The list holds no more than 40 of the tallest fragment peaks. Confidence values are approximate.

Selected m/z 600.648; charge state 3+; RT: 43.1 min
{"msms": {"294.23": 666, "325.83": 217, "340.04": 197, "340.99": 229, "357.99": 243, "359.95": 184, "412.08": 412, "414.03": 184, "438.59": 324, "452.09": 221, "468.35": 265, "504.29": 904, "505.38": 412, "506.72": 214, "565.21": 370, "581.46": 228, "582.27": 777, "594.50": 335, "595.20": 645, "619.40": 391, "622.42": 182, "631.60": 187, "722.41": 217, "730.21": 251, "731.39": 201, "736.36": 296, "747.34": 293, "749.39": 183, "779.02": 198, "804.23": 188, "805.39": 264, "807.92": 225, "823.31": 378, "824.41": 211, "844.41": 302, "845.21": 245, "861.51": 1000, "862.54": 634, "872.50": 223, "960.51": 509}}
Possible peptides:
1) QDIKNPGSVNQDPIFK - 99%
Calculated monoisotopic mass: 1798.9214 Da | Intensity explained: 48% | Backbone bonds with an ion: 8 of 15 | Residues the ladder does not order: Q1-D2, K4-S8, P13-I14, F15-K16
Fragment matches: 294.23 (y2+); 504.29 (y4+); 619.40 (y5+); 747.34 (y6+); 861.51 (y7+); 960.51 (y8+); 722.41 (y13++); 779.02 (y14++); 468.35 (b4-NH3+); 736.36 (b7-NH3+); 582.27 (b5-NH3+ or b11-H2O++); 505.38 (y4+ iso1); 862.54 (y7+ iso1)

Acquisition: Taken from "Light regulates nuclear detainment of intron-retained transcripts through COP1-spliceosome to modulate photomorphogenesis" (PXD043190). Species sampled: Arabidopsis thaliana. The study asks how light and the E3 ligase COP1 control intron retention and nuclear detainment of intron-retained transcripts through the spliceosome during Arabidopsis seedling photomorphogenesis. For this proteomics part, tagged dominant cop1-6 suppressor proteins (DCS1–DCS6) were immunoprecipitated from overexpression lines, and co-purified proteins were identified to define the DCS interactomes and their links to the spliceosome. Sample details: genotype: DCS6 overexpression (YFP tag); treatment: immunoprecipitation bait DCS6 (YFP tag). Peptides were produced with trypsin as the protease. MS instrument: Orbitrap Fusion | fragmentation: HCD. Fragments were measured at unit resolution, so match them within 0.5 m/z.